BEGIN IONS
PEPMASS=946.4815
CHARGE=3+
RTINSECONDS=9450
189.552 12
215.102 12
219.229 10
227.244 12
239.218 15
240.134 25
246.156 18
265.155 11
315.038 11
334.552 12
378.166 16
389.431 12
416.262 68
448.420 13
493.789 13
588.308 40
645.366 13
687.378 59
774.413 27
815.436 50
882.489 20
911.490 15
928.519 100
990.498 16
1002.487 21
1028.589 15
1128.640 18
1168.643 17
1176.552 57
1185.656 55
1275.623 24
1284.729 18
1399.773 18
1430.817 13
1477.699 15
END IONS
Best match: KQLAGFESEADVYDVGTVLQVGDGIAR
Posterior probability: 99%
Modifications: none; Monoisotopic mass: 2836.4243 Da; Explained intensity: 74%; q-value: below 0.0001; Protein match: ATP synthase subunit alpha (atpA, Q8KAW8); Taxon: Chlorobaculum tepidum; Observed mass: 2836.423 Da
Fragment annotation:
| m/z | ion |
|---|---|
| 215.102 | internal DV |
| 240.134 | b2-NH3 |
| 246.156 | y2 |
| 378.166 | internal DVY |
| 416.262 | y4 |
| 588.308 | y6 |
| 645.366 | b6 |
| 687.378 | y7 |
| 774.413 | b7 |
| 815.436 | y8 |
| 911.490 | y9-NH3 |
| 928.519 | y9 |
| 990.498 | b9 |
| 1128.640 | y11 |
| 1168.643 | y12-NH3 |
| 1176.552 | b11 |
| 1185.656 | y12 |
| 1275.623 | b12 |
| 1284.729 | y13 |

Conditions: Sample origin: Chlorobaculum tepidum TLS. The sample: material: whole cell lysate; time: 40 hours post incubation. Protease used: trypsin. Fragmentation method: HCD.